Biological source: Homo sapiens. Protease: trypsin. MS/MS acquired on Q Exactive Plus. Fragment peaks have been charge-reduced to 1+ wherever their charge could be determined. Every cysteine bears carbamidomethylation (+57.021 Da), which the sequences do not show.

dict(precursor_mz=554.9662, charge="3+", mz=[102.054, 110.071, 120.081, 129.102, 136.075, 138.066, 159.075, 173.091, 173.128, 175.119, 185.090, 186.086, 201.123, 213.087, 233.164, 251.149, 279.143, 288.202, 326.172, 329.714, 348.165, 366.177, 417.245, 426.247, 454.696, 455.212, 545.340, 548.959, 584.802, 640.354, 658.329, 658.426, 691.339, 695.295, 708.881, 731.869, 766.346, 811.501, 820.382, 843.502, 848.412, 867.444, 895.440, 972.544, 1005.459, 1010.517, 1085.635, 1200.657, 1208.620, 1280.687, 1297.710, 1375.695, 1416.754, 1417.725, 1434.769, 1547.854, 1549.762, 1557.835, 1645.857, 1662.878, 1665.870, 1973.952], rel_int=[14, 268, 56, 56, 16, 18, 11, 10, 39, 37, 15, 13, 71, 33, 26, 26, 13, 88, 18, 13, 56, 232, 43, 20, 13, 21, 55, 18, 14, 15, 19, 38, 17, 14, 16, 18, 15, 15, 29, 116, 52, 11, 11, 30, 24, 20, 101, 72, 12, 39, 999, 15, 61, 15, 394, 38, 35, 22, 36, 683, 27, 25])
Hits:
1. DLHPDLEGQLKELR (99%)
Modifications: none | Chemical formula: C72H119N21O24 | Mass error: +1.9 ppm | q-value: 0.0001 | Protein match: UDP-glucose:glycoprotein glucosyltransferase 1 (UGGT1, Q9NYU2) | Residues: 292-305 | Protein's organism: Homo sapiens | Measured neutral mass: 1661.877 Da | Order not shown by the fragments: G8-Q9
Explained peaks: 102.054: E immonium, 110.071: H immonium, 175.119: y1, 185.090: int PD-CO, 186.086: int GQ, 201.123: a2, 213.087: int PD, 251.149: int LH, 288.202: y2, 326.172: int PDL, 329.714: y5++, 348.165: b3-H2O, 366.177: b3, 417.245: y3, 455.212: int PDLE, 545.340: y4, 548.959: parent-H2O+++, 640.354: y11-H2O++, 658.426: y5, 691.339: b6, 708.881: y12-H2O++, 820.382: b7, 843.502: y7, 972.544: y8, 1005.459: b9, 1085.635: y9, 1200.657: y10, 1280.687: y11-NH3, 1297.710: y11, 1375.695: b12, 1416.754: y12-H2O, 1434.769: y12, 1547.854: y13, 1662.878: parent